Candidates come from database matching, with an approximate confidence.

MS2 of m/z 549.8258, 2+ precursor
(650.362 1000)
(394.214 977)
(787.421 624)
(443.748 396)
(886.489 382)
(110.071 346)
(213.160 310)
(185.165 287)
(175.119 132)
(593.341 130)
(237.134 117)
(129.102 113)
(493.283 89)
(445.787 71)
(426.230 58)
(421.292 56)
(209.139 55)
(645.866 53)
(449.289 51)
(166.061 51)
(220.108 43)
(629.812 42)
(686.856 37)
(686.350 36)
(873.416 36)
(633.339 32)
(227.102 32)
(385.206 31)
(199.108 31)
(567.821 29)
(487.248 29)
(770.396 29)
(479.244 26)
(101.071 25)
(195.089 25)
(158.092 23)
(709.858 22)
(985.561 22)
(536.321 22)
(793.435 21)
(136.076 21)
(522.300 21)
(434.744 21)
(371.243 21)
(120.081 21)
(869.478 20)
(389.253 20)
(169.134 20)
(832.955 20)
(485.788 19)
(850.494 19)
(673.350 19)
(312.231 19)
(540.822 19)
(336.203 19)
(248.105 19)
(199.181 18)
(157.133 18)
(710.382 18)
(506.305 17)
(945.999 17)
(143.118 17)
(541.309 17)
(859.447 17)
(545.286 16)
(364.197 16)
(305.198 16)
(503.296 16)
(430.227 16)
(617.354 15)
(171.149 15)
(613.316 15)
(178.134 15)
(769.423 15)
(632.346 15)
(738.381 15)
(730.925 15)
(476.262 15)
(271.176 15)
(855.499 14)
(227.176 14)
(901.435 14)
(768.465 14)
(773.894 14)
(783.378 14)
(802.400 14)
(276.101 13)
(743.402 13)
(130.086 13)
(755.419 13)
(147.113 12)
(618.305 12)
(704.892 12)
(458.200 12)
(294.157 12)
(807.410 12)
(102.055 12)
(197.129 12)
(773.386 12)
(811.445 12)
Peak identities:
y1	175.12
y3	389.25
y4	536.32
y5	593.34
y6	650.36
y7	787.42
y7(2+)	394.21
y8	886.49
y8(2+)	443.75
y9	985.56
y9(2+)	493.28
b2	213.16
b3	312.23
b4	449.29
b5	506.31
b8	811.45
y1-NH3	158.09
y2-NH3	271.18
y3-H2O	371.24
y6-H2O	632.35
y6-NH3	633.34
y7-NH3	770.40
y7-H2O(2+)	385.21
y8-H2O(2+)	434.74
b8-H2O	793.44
a2	185.17
a4	421.29
parent-H2O(2+)	540.82
parent-NH3(2+)	541.31
HG internal	195.09
VH-CO internal	209.14
VH internal	237.13
VHG internal	294.16
VVH internal	336.20
immonium H	110.07
immonium F	120.08
Suggested sequence: LVVHGGFTLR - almost certain
Mods: none; Molecular formula: C51H83N15O12; Error: +2.3 ppm; Share of listed intensity explained: 79%; Protein's organism: Akkermansia muciniphila; Neutral mass: 1097.637 Da; Residues whose order the peaks leave open: none

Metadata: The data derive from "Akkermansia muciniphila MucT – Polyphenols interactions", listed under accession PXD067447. The sample material stems from Akkermansia muciniphila ATCC BAA-835. The sample: strain: MucT (ATCC BAA-835); material: cells; medium: basal medium; treatment: vehicle control; time: 12 h. Protein cleavage by trypsin. The mass spectrometer used was Orbitrap Exploris 480, with HCD as the fragmentation method.